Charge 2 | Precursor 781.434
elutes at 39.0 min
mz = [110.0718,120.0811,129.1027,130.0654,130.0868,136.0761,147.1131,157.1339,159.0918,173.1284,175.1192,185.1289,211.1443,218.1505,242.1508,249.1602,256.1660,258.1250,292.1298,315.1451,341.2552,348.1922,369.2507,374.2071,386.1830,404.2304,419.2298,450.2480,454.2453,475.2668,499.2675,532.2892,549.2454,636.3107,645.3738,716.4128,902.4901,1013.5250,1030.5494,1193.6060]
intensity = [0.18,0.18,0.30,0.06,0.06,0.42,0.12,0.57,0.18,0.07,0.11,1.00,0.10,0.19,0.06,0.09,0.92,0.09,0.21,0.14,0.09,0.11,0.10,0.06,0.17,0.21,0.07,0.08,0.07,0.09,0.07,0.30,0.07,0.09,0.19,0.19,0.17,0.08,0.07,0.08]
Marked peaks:
147.1131  y1 +K
218.1505  y2 +A
404.2304  y3 +W
475.2668  y4 +A
532.2892  y5 +G
645.3738  y6 +I
716.4128  y7 +A
902.4901  y8 +W
1030.5494  y9 +Q
1193.6060  y10 +Y
185.1289  b2 +AL
256.1660  b3 +A
369.2507  b4 +L
129.1027  y1-H2O
130.0868  y1-NH3
1013.5250  y9-NH3
157.1339  a2
341.2552  a4
242.1508  int AIG
258.1250  int WA
292.1298  int YQ
315.1451  int QW
348.1922  int ALY
386.1830  int QWA
499.2675  int QWAI
549.2454  int YQWA
136.0761  immonium Y
159.0918  immonium W
Peptide call: ALALYQWAIGAWAK
Confidence: almost certain
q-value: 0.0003
Species: Nitrospira moscoviensis
Measured neutral mass: 1560.853 Da

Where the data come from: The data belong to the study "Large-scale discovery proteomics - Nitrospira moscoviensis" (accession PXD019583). The sample under study is from Nitrospira moscoviensis. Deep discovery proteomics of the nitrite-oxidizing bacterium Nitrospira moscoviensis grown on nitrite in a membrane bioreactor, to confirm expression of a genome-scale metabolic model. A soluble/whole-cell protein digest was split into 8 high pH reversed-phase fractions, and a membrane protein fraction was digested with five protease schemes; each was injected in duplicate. Sample conditions: strain: M-1; genome: NZ_CP011801.1; material: cells; medium: NOB mineral salts medium with nitrite; setting: membrane bioreactor, steady state; extract: membrane protein fraction (DDM solubilised). The proteins were cleaved with trypsin. Instrument used: Q Exactive.